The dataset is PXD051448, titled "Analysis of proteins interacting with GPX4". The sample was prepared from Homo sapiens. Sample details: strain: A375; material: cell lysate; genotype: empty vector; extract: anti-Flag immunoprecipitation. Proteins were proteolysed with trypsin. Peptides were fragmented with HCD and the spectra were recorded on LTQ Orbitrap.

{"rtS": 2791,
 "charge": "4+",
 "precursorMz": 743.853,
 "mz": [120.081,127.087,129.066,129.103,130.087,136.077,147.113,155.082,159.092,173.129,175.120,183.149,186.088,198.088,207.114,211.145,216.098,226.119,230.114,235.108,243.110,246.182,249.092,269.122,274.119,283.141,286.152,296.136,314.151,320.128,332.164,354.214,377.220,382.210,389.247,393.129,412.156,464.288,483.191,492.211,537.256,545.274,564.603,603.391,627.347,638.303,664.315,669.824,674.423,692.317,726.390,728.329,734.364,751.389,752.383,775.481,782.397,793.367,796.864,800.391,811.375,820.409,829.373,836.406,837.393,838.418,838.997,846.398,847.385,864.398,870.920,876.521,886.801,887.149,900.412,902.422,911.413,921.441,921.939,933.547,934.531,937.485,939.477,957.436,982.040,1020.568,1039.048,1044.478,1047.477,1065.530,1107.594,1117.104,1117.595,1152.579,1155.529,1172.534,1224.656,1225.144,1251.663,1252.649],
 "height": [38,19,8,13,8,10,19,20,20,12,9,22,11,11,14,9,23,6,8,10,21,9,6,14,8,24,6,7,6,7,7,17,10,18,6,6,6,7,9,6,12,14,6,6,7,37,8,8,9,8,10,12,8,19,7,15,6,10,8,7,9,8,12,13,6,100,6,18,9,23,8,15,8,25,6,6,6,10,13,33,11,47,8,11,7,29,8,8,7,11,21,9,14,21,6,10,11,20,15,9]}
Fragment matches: 838.418: y7, 937.485: y8, 638.303: y5, 283.141: b3, 864.398: b8, 1152.579: y10, 155.082: b2, 751.389: y6, 147.113: y1, 127.087: a2, 382.210: b4, 354.214: a4, 545.274: b5, 129.103: y1-H2O, 836.406: a8, 537.256: y4, 728.329: internal-PPKEEM(+15.99), 793.367: b7, 377.220: y3, 136.077: immonium Y, 246.182: y2, 483.191: internal-YTM(+15.99)A, 734.364: y6-NH3, 130.087: y1-NH3, 820.409: y7-H2O, 800.391: b8-CH4SO, 320.128: internal-TM(+15.99)A, 1155.529: y20-NH3++, 393.129: internal-TC(+57.02)M, 412.156: internal-YTM(+15.99)
Candidates, best first:
1) GPQVYTM(+15.99)APPKEEM(+15.99)TQSQVSITC(+57.02)MVK (98%)
Molecular formula: C125H206N32O43S4
Calculated monoisotopic mass: 2971.3799 Da
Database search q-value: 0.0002
Precursor neutral mass: 2971.383 Da